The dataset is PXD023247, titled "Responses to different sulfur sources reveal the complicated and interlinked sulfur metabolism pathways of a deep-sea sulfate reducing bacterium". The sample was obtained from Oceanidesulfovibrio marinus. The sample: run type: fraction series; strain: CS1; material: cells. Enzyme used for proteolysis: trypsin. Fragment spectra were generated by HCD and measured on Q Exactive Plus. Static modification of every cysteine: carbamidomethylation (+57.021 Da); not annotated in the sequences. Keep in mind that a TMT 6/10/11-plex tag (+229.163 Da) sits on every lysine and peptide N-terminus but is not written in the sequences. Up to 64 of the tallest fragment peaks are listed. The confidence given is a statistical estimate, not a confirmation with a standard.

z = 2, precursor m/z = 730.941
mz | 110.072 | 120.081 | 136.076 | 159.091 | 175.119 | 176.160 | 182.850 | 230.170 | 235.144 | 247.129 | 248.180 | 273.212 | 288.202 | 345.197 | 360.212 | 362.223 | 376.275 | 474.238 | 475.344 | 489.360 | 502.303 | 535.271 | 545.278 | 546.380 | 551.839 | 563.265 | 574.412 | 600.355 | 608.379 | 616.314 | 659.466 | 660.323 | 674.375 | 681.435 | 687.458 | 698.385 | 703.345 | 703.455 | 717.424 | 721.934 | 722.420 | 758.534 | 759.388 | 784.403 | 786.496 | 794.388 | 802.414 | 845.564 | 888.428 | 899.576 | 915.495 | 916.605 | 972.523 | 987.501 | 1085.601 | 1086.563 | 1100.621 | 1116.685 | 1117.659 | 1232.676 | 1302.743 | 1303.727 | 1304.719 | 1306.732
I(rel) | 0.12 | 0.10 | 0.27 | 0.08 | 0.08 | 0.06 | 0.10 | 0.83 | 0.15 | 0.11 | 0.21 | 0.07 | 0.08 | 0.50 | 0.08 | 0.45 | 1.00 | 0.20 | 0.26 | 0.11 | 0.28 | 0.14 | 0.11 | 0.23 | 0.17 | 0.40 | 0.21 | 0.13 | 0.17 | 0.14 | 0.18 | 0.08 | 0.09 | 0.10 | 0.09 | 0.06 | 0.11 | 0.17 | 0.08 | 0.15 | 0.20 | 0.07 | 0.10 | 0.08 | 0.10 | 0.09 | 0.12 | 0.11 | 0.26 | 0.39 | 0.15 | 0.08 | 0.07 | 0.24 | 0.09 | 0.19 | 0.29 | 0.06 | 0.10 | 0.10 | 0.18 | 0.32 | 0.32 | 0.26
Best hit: DEAASVLGLK, 99%
Elemental formula: C59[13C]8H115N13[15N]2O20
Explained intensity: 42%
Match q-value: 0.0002
Species: Oceanidesulfovibrio marinus
Measured neutral mass: 1459.867 Da
Annotation:
intact tag 230.170
b1 345.197
y1 376.275
b2 474.238
y2 489.360
b3 545.278
y3 546.380
b4 616.314
y4 659.466
b5 703.345
p-H2O^2+ 721.934
p-NH3^2+ 722.420
y5 758.534
b6-H2O 784.403
b6 802.414
y6 845.564
y7-NH3 899.576
b7 915.495
y7 916.605
b8 972.523
b9 1085.601
y9 1116.685